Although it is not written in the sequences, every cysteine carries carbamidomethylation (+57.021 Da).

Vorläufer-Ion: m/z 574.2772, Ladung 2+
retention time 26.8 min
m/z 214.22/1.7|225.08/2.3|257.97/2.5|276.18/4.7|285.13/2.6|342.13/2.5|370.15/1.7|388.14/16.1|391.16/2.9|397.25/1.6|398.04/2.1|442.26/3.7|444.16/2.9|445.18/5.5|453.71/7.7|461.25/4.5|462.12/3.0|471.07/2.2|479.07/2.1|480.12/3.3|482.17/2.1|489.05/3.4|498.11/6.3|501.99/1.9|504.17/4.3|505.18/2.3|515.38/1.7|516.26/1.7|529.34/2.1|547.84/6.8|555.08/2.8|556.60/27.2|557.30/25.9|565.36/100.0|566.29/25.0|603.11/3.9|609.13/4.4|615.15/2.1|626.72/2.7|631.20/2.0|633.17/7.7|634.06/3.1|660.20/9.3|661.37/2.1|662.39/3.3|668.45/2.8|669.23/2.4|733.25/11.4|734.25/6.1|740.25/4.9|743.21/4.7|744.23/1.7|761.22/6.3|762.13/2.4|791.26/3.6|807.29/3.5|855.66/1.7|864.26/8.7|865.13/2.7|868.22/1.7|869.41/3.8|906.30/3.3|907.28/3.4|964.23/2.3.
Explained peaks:
y2 +EK 276.18
y3 +D 391.16
y4 +L 504.17
y5 +E 633.17
y7 +GT 791.26
y8 +D 906.30
y5-H2O 615.15
b2-NH3 225.08
b5-NH3 498.11
b7-NH3 740.25
p-H2O(2+) 565.36
y5 M+1 634.06
Sequence: QIDGTELDEK
Posterior probability: 99%
Chemical formula: C47H78N12O21; Share of listed intensity explained: 36%; Cleavages seen: 6 of 9; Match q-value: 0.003; Neutral mass: 1146.540 Da

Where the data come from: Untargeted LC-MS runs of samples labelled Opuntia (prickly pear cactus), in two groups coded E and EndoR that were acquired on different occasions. Peptides were generated by digestion with trypsin. MS2 fragmentation method: CID. MS2 resolution: low (0.5 m/z tolerance).